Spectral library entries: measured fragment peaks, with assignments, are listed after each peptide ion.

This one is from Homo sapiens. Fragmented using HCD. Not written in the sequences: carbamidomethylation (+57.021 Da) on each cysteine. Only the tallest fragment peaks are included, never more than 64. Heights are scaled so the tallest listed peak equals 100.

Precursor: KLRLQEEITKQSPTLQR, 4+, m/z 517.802
101.070 9 imm Q
129.102 75
171.112 6
175.118 10 y1
195.111 6
200.138 6
230.148 11 internal-TK
297.706 7
303.177 9 y2
307.683 43 y5(2+)
311.703 12 b5-NH3(2+)
406.221 15 y7-H2O(2+)
416.258 23 y3
440.747 15 b7-NH3(2+)
444.923 14
448.600 8
449.260 14 b7(2+)
450.602 6
450.928 14
456.601 9 b11(3+)
474.599 6
479.937 22
485.613 9 b12(3+)
485.946 11 b12(3+) iso1
491.804 8
497.287 6 b8-NH3(2+)
504.787 6
505.802 17 b8(2+)
506.297 8
509.040 24
509.289 35
509.538 31
511.617 19
513.298 23 precursor-H2O(4+)
513.544 68 precursor-NH3(4+)
513.794 65 precursor-NH3(4+) iso1
529.801 10 y9(2+)
547.317 7 b9-H2O(2+)
547.812 6 b9-NH3(2+)
556.323 9 b9(2+)
562.314 17
564.841 8
609.672 11 y15(3+)
611.349 11
614.359 100 y5
620.358 12
641.691 19
647.365 44 y16(3+)
650.856 7 y11(2+)
651.360 8 y11(2+) iso1
662.369 13
675.392 6 b11-H2O(2+)
701.391 67 y6
710.884 12
711.388 12
719.398 8 b12-NH3(2+)
727.912 6 b12(2+)
799.436 8
829.445 17 y7
880.483 8 b7-NH3
993.571 6 b8-NH3
1010.588 7 b8
1094.621 7 b9-NH3
1111.633 10 b9
P(correct): 0.99

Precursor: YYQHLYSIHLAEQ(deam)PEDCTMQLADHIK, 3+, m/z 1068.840
101.071 13 imm Q
110.072 100 imm H
120.081 8
129.103 10 y1-H2O
136.076 43 imm Y
138.056 12
175.119 11
204.087 10
223.109 21 internal-YS-CO
251.103 10 internal-YS
251.150 20 internal-HL
299.139 32 a2
397.256 28 y3
512.291 9 y4
583.318 11 y5
592.249 27 b4
603.292 47 b9(2+)
626.320 32
659.830 37 b10(2+)
669.838 11
677.346 8
695.356 53 b11(2+)
705.334 38 b5
759.873 42 b12(2+)
760.372 47 b12(2+) iso1
768.891 21
779.357 49 y13(2+)
794.889 98
807.359 11
822.847 9
823.909 39
824.401 46 b13(2+)
868.397 19 b6
876.496 8
905.499 11
937.410 8 b7-H2O
954.121 10
994.949 9 b16(2+)
1037.533 9
1039.597 10
1050.508 21 b8-H2O
1051.496 12 b8-NH3
1063.188 16
1063.489 44
1070.492 11
1125.483 8 b18(2+)
1205.569 10 b9
1242.563 11
1250.584 29 y21(2+)
1251.598 30
1252.638 8
1297.594 8
1319.689 9
1331.592 10 y11
1375.644 21 y23(2+)
1404.647 21
1430.670 8 y24-H2O(2+)
1557.718 85 y13
1560.688 9
1588.756 32
1647.799 12 b13
1648.772 9
1886.849 9 y16
2841.598 28
P(correct): 0.90

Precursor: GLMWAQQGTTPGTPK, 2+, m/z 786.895
101.072 34 imm Q
104.053 57 imm M
110.072 38
112.087 17
120.081 38
129.103 61 y1-H2O
130.086 21 y1-NH3
136.076 33
143.118 38 a2
147.113 44 y1
159.092 74 imm W
169.134 8
171.112 25 b2
173.127 21
175.119 49
185.091 9
197.129 8
199.107 16 internal-TP
199.180 18
200.139 8
223.010 16
225.097 16
226.154 16 y2-H2O
227.102 18
228.135 14
242.150 20
244.166 79 y2
257.128 28
290.131 21 internal-MW-CO
302.153 30 b3
318.127 26 internal-MW
324.155 16
481.275 17 y5-H2O
482.214 15
488.235 8 b4
499.290 100 y5
500.284 19
515.751 28
559.270 18 b5
597.246 19
600.332 14 y6
677.327 56
678.320 9
679.362 34
679.854 22
740.385 16
758.408 56 y8
759.399 18
866.427 13
869.439 17 y9-NH3
886.468 38 y9
887.459 15
953.452 34
979.533 24
997.500 30 y10-NH3
1014.524 33 y10
1030.487 27
1068.535 14 y11-NH3
1085.562 56 y11
1116.506 24
1215.661 20
1217.552 20
1271.632 24 y12
1318.615 16
P(correct): 0.99

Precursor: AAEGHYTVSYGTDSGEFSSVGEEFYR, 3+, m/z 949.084
110.072 6 imm H
120.082 17 imm F
136.076 21 imm Y
136.087 7
141.067 3 internal-GT-H2O
158.093 4 y1-NH3
159.077 7 internal-GT
175.120 19 y1
187.072 9 internal-EG
203.067 3 internal-DS
206.094 3
223.109 4
231.114 3
256.094 10 internal-GTD-H2O
259.111 3 internal-EF-H2O
274.105 3 internal-GTD
277.120 7 internal-EF
304.131 3
316.116 3 internal-GEE
321.158 4 y2-NH3
325.190 3
338.184 19 y2
343.127 4
361.139 3 internal-GTDS
437.168 3 internal-YGTD
450.216 2 y7(2+)
466.210 3 b5
468.230 4 y3-NH3
485.254 28 y3
511.179 2
524.203 4
529.192 3
547.203 3
614.297 30 y4
629.271 10 b6
641.265 3
687.314 2
710.272 2
712.312 9 b7-H2O
730.316 10 b7
743.335 15 y5
758.352 3
783.349 3
800.361 100 y6
811.376 15 b8-H2O
829.392 13 b8
869.432 11
898.405 4 b9-H2O
899.428 31 y7
904.769 3
916.420 4 b9
944.381 3
986.459 25 y8
990.538 3
1037.488 3
1061.481 3 b10-H2O
1073.493 35 y9
1079.580 16
1136.507 3 b11
1150.595 4
1220.568 12 y10
1237.554 2 b12
1879.885 3
2687.396 3
P(correct): 0.99

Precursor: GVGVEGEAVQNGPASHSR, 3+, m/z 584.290
129.103 100 a2
157.098 37 b2
175.120 8 y1
187.072 8 internal-EG
200.619 9
214.119 28 b3
258.109 13 internal-GEA
262.152 10 y2
285.193 24 a4
298.104 10 internal-EGE-H2O
313.189 7 b4
316.115 6 internal-EGE
323.136 6
327.670 7 y6(2+)
343.161 5 internal-GVEG
356.181 6 y7(2+)
357.178 6 internal-GEAV
369.142 17
387.150 7 internal-EGEA
399.211 12 y3
400.232 28
428.177 6
458.225 5
468.222 10
468.721 14 y9-NH3(2+)
469.215 11 y4-NH3
471.269 5
477.232 6 y9(2+)
486.242 17 y4
516.246 8
526.767 5 y10(2+)
527.265 7
543.242 7
557.283 6 y5
558.301 9
562.287 9 y11(2+)
563.265 5
643.320 7
646.807 5 y13-NH3(2+)
647.307 6 y13-NH3(2+) iso1
654.334 28 y6
655.322 25 y13(2+)
681.325 7 b8-H2O
710.836 10 y14-H2O(2+)
711.352 60 y7
711.828 8
719.840 20 y14(2+)
720.339 25 y14(2+) iso1
746.328 6
773.869 9
780.386 5 b9-H2O
789.374 5 y16-NH3(2+)
797.885 14 y16(2+)
798.386 17 y16(2+) iso1
808.376 5 y8-NH3
825.400 34 y8
826.390 32
935.438 5
936.432 16 y9-NH3
937.423 10
953.458 37 y9
954.449 31
1052.524 9 y10
1123.566 7 y11
P(correct): 0.99